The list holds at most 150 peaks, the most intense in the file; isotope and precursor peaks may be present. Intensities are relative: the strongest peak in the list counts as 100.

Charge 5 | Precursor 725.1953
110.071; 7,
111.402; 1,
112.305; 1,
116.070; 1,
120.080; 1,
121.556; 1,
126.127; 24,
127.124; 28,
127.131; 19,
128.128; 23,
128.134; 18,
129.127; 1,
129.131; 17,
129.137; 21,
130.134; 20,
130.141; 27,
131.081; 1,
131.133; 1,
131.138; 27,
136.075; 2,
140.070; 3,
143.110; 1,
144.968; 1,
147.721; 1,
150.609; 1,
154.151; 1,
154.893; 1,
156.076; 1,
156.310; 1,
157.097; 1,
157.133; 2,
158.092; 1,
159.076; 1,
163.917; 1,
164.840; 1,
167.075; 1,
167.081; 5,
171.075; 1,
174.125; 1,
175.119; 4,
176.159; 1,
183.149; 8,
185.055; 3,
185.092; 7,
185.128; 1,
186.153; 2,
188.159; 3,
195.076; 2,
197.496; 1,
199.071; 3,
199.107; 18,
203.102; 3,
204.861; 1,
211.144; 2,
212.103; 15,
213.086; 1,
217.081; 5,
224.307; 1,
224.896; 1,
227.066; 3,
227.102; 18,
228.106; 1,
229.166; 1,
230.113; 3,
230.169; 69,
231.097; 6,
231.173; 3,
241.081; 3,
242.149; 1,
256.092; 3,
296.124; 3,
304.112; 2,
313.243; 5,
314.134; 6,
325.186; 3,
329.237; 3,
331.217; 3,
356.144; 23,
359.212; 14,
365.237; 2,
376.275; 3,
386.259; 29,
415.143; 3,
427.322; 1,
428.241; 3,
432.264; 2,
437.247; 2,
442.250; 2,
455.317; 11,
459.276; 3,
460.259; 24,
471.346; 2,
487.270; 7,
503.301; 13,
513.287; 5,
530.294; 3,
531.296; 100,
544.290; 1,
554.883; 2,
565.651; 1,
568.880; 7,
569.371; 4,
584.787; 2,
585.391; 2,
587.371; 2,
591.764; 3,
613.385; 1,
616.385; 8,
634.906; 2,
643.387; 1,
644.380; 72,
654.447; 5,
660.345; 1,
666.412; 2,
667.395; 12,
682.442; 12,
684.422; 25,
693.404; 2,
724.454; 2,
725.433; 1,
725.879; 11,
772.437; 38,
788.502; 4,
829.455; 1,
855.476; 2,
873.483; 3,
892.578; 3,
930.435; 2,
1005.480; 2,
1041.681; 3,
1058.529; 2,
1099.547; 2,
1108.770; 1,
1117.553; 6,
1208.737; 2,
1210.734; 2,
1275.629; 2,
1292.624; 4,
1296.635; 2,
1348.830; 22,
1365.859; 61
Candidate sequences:
1. (tmt)-ETAIQTEDSAISESPEEPLPNLK(tmt)PK(tmt)PN (99%)
Formula: C150[13C]12H264N35[15N]3O54
Precursor error: +0.2 ppm
Intensity explained: 84%
Backbone bonds with an ion: 15 of 26
Specificity: one end was not made by the enzyme
Order taken from the database: E7-D8, S9-A10, I11-E17, P18-L19, N21-L22, P26-N27
Annotation: b3 = 531.30, b4 = 644.38, tag ion = 230.17, y8 = 1365.86, b5 = 772.44, tag reporter = 127.12, tag reporter = 130.14, tag reporter = 131.14, y4 = 684.42, tag reporter = 126.13, b2 = 460.26, PEE internal = 356.14, tag reporter = 128.13, y8-NH3 = 1348.83, tag reporter = 129.14, tag reporter = 130.13, tag reporter = 127.13, PE internal = 227.10, tag reporter = 128.13, PE-CO internal = 199.11, tag reporter = 129.13, y2-H2O = 212.10, b1 = 359.21, a3 = 503.30, PNLK(tmt) internal = 682.44, y4-NH3 = 667.40, K(tmt)P internal = 455.32, a4 = 616.39, PL-CO internal = 183.15, SP internal = 185.09, b8 = 1117.55, ESP internal = 314.13, TE internal = 231.10, SE internal = 217.08, b3-H2O = 513.29, SP-H2O internal = 167.08, y10++ = 788.50, y6-NH3++ = 569.37, TE-CO internal = 203.10, ESP-H2O internal = 296.12, y5 = 1041.68, a1 = 331.22, LPN internal = 325.19, b6 = 873.48, SE-H2O internal = 199.07, y2 = 230.11, tag ion isotope = 231.17, PLPNLK(tmt) internal = 892.58, a2 = 432.26, PL internal = 211.14, y7++ = 634.91, b6-H2O = 855.48, SES internal = 304.11, LK(tmt) internal = 471.35, AI-CO internal = 157.13, y3 = 587.37, b10 = 1275.63, NLK(tmt) internal = 585.39, y4-H2O = 666.41, b8-H2O = 1099.55, b2-H2O = 442.25, K(tmt)P-CO internal = 427.32, IQ internal = 242.15, AI internal = 185.13, y2-NH3 = 213.09, PE internal isotope = 228.11, SP-CO internal = 157.10, SA-CO internal = 131.08, tag reporter = 131.13, SA internal = 159.08, tag reporter = 129.13

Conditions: The material is from Homo sapiens. Recorded for this sample: strain: hiPSC-derived retinal pigment epithelium (from IMR-90 fibroblast iPSCs); material: cells. enzyme=trypsin. Analysis was carried out on Q Exactive. Multiply charged fragments may be listed at their singly charged m/z, since the data were charge-deconvoluted.